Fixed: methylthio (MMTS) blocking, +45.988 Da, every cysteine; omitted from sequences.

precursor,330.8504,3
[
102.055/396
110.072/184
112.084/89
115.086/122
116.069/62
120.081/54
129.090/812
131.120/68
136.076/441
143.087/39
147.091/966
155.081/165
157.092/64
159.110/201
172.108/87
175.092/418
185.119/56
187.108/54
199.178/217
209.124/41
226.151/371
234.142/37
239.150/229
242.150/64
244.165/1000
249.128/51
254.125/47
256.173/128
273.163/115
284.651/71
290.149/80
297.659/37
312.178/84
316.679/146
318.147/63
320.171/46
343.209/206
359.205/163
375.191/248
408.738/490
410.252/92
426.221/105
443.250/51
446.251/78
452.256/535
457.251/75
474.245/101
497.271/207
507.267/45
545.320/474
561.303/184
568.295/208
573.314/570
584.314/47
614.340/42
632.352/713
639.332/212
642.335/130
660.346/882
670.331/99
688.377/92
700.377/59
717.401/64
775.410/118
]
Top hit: SSVRPGYPK - 99%
Formula: C44H71N13O13; Monoisotopic mass: 989.5294 Da; Share of listed intensity explained: 26%; Organism: Gallus gallus; Neutral mass: 989.529 Da
Fragment matches:
imm Y: 136.076
y2: 244.165
PGY internal: 318.147
SVR internal: 343.209
y6²⁺: 359.205
y7²⁺: 408.738
VRPG internal: 410.252
y8-H2O²⁺: 443.250
y8²⁺: 452.256
RPGY internal: 474.245
y5: 561.303
b6: 584.314
y6-NH3: 700.377
y6: 717.401

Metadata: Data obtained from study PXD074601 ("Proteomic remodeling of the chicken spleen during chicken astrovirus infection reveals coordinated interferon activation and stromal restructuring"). The biological material was derived from Gallus gallus. The study asks how chicken astrovirus infection, linked to white chick syndrome, changes the spleen proteome. Twenty-one-day-old specific-pathogen-free White Leghorn chickens were orally infected with the virus or given PBS, and spleens taken 4 days later were compared by label-free quantitative proteomics and integrated with earlier RNA-seq data. The digest was prepared with trypsin. These spectra were measured on Q Exactive.